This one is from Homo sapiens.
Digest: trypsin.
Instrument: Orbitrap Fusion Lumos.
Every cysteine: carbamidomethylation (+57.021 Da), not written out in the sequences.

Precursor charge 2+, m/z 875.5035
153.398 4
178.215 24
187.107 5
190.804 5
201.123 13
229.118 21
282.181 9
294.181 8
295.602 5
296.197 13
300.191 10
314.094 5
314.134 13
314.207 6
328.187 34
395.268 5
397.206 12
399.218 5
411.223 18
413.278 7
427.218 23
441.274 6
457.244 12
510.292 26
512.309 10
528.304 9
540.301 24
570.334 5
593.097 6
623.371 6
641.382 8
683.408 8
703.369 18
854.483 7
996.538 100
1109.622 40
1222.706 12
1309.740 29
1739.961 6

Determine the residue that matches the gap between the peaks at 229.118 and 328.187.
The distance between the peaks is 99.069, which fits the residue mass of valine (V), 99.068.

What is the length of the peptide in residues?
Residue count: 15.

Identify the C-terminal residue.
Lysine, i.e. K.

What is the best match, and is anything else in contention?
LDVLSLIPTDLLYFK
Estimated confidence: 99%

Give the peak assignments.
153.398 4 ?
178.215 24 ?
187.107 5 ?
190.804 5 ?
201.123 13 a2
229.118 21 b2
282.181 9 ?
294.181 8 y2
295.602 5 ?
296.197 13 int LSL-H2O
300.191 10 a3
314.094 5 ?
314.134 13 int PTD
314.207 6 int LSL
328.187 34 b3
395.268 5 ?
397.206 12 ?
399.218 5 ?
411.223 18 ?
413.278 7 a4
427.218 23 int IPTD
441.274 6 b4
457.244 12 y3
510.292 26 b5-H2O
512.309 10 ?
528.304 9 b5
540.301 24 int PTDLL
570.334 5 ?
593.097 6 ?
623.371 6 b6-H2O
641.382 8 b6
683.408 8 y5
703.369 18 int PTDLLY
854.483 7 ?
996.538 100 y8
1109.622 40 y9
1222.706 12 y10
1309.740 29 y11
1739.961 6 ?

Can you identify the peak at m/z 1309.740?
At m/z 1309.740 the ion is y11, which denotes the last 11 residues (SLIPTDLLYFK), charge 1+.